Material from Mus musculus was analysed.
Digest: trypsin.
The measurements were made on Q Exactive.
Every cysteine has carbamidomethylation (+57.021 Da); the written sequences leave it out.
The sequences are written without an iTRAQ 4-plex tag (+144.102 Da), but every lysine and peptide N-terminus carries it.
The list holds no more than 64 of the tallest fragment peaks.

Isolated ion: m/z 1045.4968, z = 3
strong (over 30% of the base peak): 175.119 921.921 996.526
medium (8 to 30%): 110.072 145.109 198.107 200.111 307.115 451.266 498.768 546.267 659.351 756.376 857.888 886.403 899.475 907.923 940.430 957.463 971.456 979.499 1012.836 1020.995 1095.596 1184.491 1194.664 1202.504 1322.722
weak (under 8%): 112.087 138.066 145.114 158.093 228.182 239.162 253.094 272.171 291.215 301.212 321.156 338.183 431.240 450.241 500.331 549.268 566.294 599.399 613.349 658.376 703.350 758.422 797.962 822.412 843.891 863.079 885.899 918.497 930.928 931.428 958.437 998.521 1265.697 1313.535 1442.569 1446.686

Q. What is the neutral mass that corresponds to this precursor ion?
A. With 1.00728 as the proton mass, (m/z − 1.00728) × 3 = 3133.469 Da.

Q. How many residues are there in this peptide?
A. 24 amino acid residues.

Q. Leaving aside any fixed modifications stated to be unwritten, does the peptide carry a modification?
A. Yes. To report: phosphorylation on S6.

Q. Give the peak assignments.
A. {"175.119": "y1", "338.183": "y2", "451.266": "y3", "566.294": "y4", "703.350": "y5", "899.475": "y7", "450.241": "y7++", "996.526": "y8", "498.768": "y8++", "1095.596": "y9", "1194.664": "y10", "1265.697": "y11", "1322.722": "y12", "797.962": "y13++", "301.212": "b1", "756.376": "b5", "158.093": "y1-NH3", "321.156": "y2-NH3", "549.268": "y4-NH3", "979.499": "y8-NH3", "918.497": "y15-NH3++", "940.430": "b7-H3PO4", "1184.491": "b9-H3PO4", "1313.535": "b10-H3PO4", "1442.569": "b11-H3PO4", "857.888": "b12-H3PO4++", "886.403": "b13-H3PO4++", "921.921": "b14-H3PO4++", "971.456": "b15-H3PO4++", "1020.995": "b16-H3PO4++", "1012.836": "precursor-H3PO4+++", "253.094": "int. HD", "431.240": "int. PPVH", "500.331": "int. KGAV", "546.267": "int. PPVHD", "659.351": "int. PPVHDI", "110.072": "imm(H)", "112.087": "imm(R-NH3)", "145.109": "intact tag"}

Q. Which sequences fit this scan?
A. RPNEDS[+79.9663]DEDEEKGAVVPPVHDIYR (confidence 99%)

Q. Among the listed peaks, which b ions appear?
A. b1 and b5.